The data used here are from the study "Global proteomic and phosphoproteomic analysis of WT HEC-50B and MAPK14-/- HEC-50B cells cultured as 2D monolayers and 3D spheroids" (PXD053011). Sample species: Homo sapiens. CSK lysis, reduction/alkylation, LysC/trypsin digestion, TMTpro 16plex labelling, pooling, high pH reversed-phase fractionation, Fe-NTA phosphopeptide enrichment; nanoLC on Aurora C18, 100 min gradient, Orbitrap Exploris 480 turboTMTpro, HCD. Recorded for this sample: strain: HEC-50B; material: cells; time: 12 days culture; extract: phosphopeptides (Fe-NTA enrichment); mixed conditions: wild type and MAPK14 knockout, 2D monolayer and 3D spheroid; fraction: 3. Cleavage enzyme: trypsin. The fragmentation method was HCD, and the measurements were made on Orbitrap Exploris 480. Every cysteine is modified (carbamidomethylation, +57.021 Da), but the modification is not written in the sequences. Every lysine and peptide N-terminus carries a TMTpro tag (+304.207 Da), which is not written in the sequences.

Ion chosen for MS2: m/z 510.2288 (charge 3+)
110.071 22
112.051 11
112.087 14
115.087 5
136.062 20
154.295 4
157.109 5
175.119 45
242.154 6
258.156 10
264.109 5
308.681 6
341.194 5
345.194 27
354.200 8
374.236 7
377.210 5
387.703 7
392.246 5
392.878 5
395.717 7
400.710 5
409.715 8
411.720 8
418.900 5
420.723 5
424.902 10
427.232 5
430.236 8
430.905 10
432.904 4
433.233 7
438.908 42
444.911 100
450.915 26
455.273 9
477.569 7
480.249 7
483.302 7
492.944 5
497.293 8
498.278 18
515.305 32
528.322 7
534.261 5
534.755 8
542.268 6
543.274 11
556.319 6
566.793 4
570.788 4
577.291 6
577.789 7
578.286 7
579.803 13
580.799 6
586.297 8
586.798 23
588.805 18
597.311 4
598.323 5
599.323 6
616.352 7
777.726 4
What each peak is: y1 +R at 175.119; y4 +PSR at 515.305; y4^2 at 258.156; y5 +T at 616.352; y5^2 at 308.681; y6^2 +H at 377.210; y1-H2O at 157.109; y4-H2O at 497.293; y4-NH3 at 498.278; y5-NH3 at 599.323; y7-H3PO4^2 at 411.720; y8-H3PO4^2 at 480.249; prec-H3PO4^3 at 477.569; int. PSR at 341.194; imm. H at 110.071; imm. R-NH3 at 112.087
Proposed peptide: S(ph)HS(ph)HTPSRR
Chance of being right: 0.98
Mods: phosphorylation on S1 and phosphorylation on S3
Molecular formula: C50[13C]7H96N20[15N]2O23P2
Precursor error: -1.6 ppm
Explained intensity: 28%
Neutral mass: 1527.665 Da
Order not fixed by the main ion series: S1-S3, P6-R8